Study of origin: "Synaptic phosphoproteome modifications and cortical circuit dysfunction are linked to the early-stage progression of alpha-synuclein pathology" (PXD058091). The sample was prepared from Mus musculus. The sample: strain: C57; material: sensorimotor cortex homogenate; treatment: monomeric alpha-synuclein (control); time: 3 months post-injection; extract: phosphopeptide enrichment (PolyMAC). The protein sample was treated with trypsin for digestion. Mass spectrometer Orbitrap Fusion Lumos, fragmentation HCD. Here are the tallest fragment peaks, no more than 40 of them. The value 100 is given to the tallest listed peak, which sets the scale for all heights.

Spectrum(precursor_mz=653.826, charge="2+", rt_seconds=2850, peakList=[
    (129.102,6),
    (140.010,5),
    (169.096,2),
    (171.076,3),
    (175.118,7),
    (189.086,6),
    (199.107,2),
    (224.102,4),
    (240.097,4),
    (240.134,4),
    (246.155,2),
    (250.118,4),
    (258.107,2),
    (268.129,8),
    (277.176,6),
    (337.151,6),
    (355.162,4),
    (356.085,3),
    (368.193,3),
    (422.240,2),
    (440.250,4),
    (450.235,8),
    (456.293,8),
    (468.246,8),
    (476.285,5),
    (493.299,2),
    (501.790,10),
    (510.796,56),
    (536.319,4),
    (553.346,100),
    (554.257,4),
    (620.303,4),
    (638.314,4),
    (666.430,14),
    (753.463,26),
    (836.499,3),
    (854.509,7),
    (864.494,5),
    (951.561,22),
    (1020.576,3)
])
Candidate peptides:
  TSS(ph)PTSLPPLAR: 0.99
Modified residues: phosphorylation on S3
Explained intensity: 73%
Backbone bonds with an ion: 9 of 11
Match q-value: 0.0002
Protein: Eukaryotic translation initiation factor 4 gamma 3 (Eif4g3, Q80XI3)
Protein positions: 265-276
Measured neutral mass: 1305.637 Da
Residues the ladder does not order: T1-S2, P9-L10
What each peak is:
171.08  b2-H2O
175.12  y1
189.09  b2
199.11  PT internal
246.16  y2
258.11  b3-H3PO4
355.16  b4-H3PO4
356.09  b3
456.29  y4
476.29  y9^2
510.80  y10-H3PO4^2
536.32  y5-NH3
553.35  y5
666.43  y6
753.46  y7
836.50  y8-H2O
854.51  y8
951.56  y9
1020.58  y10-H3PO4